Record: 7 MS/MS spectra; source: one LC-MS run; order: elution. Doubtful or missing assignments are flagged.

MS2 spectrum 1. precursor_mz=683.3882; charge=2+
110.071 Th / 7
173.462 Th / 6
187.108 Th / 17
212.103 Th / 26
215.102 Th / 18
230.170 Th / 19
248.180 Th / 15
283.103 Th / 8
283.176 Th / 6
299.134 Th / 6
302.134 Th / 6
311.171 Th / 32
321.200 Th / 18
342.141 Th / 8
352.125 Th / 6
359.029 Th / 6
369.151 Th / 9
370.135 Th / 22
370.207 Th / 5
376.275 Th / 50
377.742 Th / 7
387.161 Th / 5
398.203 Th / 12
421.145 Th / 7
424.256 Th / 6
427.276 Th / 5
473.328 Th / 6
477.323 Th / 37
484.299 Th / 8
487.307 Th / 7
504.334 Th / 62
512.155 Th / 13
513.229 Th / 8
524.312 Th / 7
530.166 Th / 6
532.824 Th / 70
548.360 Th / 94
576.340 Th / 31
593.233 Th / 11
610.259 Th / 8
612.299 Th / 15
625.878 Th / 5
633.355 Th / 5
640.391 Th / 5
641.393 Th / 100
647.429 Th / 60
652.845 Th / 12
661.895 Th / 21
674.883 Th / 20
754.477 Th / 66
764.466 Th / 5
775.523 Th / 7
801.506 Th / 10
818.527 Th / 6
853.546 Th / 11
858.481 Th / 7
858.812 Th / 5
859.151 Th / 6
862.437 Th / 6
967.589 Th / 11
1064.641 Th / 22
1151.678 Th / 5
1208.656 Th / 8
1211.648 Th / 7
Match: DVSPNVIHQK(tmt) 0.99
What each peak is: 110.071 -> Imm-H; 187.108 -> a2; 212.103 -> int PN; 215.102 -> b2; 230.170 -> cleaved tag; 299.134 -> int SPN; 302.134 -> b3; 311.171 -> int PNV; 376.275 -> y1; 398.203 -> int VSPN; 424.256 -> int PNVI; 427.276 -> y5++; 484.299 -> y6++; 487.307 -> y2-NH3; 504.334 -> y2; 513.229 -> b5; 524.312 -> y7-NH3++; 532.824 -> y7++; 576.340 -> y8++; 612.299 -> b6; 625.878 -> y9++; 641.393 -> y3; 754.477 -> y4; 853.546 -> y5; 862.437 -> b8; 967.589 -> y6; 1064.641 -> y7; 1151.678 -> y8

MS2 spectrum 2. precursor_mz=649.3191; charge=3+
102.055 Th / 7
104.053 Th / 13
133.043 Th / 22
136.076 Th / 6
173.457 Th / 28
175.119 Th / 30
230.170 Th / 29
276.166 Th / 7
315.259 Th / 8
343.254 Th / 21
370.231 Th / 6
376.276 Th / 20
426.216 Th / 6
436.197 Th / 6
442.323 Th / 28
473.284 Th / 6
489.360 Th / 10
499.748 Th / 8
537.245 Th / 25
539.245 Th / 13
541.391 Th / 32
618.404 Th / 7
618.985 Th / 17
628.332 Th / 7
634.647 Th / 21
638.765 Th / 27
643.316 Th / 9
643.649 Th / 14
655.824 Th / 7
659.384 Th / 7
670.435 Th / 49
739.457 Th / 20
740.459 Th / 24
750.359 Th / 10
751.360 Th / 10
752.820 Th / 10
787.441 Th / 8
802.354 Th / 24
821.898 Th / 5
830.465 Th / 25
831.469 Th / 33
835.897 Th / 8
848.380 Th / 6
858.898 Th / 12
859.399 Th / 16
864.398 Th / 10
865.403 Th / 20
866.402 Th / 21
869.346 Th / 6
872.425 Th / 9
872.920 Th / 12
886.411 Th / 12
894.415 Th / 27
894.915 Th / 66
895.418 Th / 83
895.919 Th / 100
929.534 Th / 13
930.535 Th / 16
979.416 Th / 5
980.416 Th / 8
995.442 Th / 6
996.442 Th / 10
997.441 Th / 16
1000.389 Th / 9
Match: unidentified

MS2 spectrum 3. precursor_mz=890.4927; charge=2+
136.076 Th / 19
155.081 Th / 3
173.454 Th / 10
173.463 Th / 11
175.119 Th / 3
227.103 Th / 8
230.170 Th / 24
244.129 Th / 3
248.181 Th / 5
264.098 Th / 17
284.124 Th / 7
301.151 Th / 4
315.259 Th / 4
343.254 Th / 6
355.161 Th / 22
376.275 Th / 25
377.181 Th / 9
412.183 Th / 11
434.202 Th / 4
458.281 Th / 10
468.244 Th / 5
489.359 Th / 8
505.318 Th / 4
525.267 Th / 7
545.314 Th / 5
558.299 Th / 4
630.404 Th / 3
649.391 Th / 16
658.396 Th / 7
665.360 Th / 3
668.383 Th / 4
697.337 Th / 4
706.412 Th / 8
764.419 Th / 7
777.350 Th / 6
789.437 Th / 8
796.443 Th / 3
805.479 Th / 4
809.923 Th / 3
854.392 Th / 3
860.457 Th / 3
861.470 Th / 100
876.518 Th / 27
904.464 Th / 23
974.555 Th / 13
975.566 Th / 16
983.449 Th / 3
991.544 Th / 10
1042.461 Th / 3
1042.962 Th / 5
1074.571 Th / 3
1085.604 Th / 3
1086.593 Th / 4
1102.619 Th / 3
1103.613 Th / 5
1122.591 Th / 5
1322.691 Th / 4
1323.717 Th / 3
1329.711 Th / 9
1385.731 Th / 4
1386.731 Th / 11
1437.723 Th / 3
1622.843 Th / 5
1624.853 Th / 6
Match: (tmt)-IDSLMN(deam)AVGC(cam)LK(tmt) 0.99
What each peak is: 230.170 -> cleaved tag; 315.259 -> a1; 343.254 -> b1; 376.275 -> y1; 458.281 -> b2; 489.359 -> y2; 545.314 -> b3; 630.404 -> a4; 649.391 -> y3; 658.396 -> b4; 706.412 -> y4; 789.437 -> b5; 805.479 -> y5; 876.518 -> y6; 904.464 -> b6; 991.544 -> y7; 1074.571 -> b8; 1122.591 -> y8; 1322.691 -> y10; 1437.723 -> y11

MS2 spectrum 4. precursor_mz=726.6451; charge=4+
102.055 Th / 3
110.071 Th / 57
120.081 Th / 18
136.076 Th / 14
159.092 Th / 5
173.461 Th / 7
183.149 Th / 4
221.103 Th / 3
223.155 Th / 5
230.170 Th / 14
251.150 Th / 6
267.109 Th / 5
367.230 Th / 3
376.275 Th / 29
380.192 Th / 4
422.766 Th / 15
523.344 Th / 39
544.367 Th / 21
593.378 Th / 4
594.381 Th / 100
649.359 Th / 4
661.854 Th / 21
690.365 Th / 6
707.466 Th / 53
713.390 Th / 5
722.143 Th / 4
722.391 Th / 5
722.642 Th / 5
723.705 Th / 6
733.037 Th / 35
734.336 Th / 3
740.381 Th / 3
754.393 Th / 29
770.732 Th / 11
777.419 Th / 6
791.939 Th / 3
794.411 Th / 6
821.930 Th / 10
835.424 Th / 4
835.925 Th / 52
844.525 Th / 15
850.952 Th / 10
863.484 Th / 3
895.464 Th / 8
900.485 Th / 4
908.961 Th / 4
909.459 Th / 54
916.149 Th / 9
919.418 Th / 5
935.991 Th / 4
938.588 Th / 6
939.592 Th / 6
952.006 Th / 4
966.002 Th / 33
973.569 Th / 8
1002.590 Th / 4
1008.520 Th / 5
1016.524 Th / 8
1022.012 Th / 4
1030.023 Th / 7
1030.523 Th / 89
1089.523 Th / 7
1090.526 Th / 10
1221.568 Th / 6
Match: (tmt)-FETEK(tmt)NN(deam)GAGYFLEHLAFK(tmt) 0.80; or (tmt)-FETEK(tmt)N(deam)NGAGYFLEHLAFK(tmt) 0.10
Localization is not certain.
What each peak is (best match): 102.055 -> Imm-E; 110.071 -> Imm-H; 120.081 -> Imm-F; 136.076 -> Imm-Y; 223.155 -> int HL-CO; 230.170 -> cleaved tag; 251.150 -> int HL; 267.109 -> int EH; 376.275 -> y1; 380.192 -> int LEH; 422.766 -> y5++; 523.344 -> y2; 594.381 -> y3; 661.854 -> b7++; 690.365 -> b8++; 707.466 -> y4; 722.143 -> precursor-H2O++++; 722.391 -> precursor-NH3++++; 722.642 -> precursor-NH3++++ isotope; 733.037 -> b15+++; 754.393 -> b10++; 770.732 -> b16+++; 794.411 -> b17+++; 835.925 -> b11++; 844.525 -> y5; 909.459 -> b12++; 966.002 -> b13++; 973.569 -> y6; 1022.012 -> b14-NH3++; 1030.523 -> b14++

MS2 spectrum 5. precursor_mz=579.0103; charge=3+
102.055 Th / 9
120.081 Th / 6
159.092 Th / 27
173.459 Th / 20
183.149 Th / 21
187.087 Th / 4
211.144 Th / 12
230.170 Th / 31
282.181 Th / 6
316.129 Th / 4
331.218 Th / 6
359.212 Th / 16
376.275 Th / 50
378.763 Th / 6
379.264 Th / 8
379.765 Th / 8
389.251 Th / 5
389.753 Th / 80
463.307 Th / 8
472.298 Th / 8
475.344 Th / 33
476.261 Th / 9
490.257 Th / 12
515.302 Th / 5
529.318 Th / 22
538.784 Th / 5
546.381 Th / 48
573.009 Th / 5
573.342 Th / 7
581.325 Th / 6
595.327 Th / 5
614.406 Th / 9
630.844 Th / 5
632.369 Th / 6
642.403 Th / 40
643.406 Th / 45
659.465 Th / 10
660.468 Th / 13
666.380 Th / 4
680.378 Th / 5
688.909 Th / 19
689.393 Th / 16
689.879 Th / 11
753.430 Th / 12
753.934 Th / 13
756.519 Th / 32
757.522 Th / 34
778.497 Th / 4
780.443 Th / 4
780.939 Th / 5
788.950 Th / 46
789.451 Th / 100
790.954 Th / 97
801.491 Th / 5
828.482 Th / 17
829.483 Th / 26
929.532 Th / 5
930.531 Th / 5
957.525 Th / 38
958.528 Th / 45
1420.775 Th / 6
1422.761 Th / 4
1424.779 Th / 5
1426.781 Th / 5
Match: (tmt)-ELGIWEPLAVK(tmt) + a sodium ion in place of a proton (+21.982 Da) (site open) 0.90
What each peak is: 102.055 -> Imm-E; 159.092 -> Imm-W; 230.170 -> cleaved tag; 282.181 -> int PLA; 331.218 -> a1; 359.212 -> b1; 376.275 -> y1; 378.763 -> y5++; 472.298 -> b2; 475.344 -> y2; 529.318 -> b3; 546.381 -> y3; 573.009 -> precursor-H2O+++; 573.342 -> precursor-H2O+++ isotope; 614.406 -> a4; 632.369 -> y9++; 642.403 -> b4; 659.465 -> y4; 688.909 -> y10++; 756.519 -> y5; 828.482 -> b5

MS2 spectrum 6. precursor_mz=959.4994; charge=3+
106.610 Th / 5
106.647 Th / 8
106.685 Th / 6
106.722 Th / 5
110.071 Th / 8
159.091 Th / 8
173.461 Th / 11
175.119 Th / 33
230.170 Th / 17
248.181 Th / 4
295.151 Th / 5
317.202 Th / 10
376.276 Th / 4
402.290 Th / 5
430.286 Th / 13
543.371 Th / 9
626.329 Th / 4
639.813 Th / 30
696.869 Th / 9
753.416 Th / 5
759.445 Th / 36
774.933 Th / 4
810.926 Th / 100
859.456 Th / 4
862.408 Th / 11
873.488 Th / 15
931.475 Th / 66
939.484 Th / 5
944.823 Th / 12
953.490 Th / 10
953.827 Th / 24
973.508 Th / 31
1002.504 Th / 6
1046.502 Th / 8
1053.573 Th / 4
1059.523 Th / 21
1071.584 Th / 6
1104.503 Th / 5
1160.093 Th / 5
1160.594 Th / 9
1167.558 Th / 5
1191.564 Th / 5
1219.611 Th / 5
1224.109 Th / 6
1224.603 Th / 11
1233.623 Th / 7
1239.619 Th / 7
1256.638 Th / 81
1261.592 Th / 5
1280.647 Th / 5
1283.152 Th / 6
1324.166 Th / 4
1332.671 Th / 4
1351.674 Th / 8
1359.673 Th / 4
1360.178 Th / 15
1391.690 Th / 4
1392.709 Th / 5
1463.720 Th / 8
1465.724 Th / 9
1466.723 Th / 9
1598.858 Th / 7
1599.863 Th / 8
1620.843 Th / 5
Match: no confident match

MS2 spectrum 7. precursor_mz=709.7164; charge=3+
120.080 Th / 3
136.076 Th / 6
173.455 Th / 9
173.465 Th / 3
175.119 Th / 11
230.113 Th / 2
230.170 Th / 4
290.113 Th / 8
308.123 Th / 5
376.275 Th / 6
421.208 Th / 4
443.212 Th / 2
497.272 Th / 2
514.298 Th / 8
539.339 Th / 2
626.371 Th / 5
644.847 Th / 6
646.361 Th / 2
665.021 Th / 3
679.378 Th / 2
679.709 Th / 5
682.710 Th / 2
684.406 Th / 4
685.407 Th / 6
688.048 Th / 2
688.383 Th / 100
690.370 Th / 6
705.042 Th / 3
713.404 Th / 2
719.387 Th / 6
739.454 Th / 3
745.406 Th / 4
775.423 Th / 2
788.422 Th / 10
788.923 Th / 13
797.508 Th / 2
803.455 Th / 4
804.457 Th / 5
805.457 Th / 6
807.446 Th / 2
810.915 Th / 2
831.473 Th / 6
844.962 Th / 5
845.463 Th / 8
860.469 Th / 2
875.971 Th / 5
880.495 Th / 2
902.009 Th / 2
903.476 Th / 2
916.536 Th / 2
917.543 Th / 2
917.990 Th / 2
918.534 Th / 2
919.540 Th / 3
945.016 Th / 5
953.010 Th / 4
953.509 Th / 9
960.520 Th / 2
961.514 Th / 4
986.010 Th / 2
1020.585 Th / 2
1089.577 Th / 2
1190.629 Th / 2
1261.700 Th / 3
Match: (tmt)-M(ox)ALELLTQEFGIPIER, carrying a sodium ion in place of a proton (+21.982 Da) at an undetermined site 0.90
What each peak is: 120.080 -> Imm-F; 175.119 -> y1; 230.170 -> cleaved tag; 497.272 -> y4-NH3; 514.298 -> y4; 626.371 -> b4-CH4SO; 684.406 -> y6; 688.383 -> precursor-CH4SO+++; 690.370 -> b4; 719.387 -> y12++; 739.454 -> b5-CH4SO; 803.455 -> b5; 831.473 -> y7; 875.971 -> y15++; 916.536 -> b6; 917.543 -> b6 isotope

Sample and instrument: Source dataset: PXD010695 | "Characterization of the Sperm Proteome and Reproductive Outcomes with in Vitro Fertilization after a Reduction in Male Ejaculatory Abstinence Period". Taxon: Homo sapiens. Sperm proteins digested with trypsin; label-free LC-MS/MS proteomics and analysis of lysine modifications (trimethyl, butyryl, propionyl, malonyl). Sample conditions: material: sperm from semen; clinical group: normal. Enzyme: trypsin. Fragmentation by HCD; spectra measured on Orbitrap Fusion.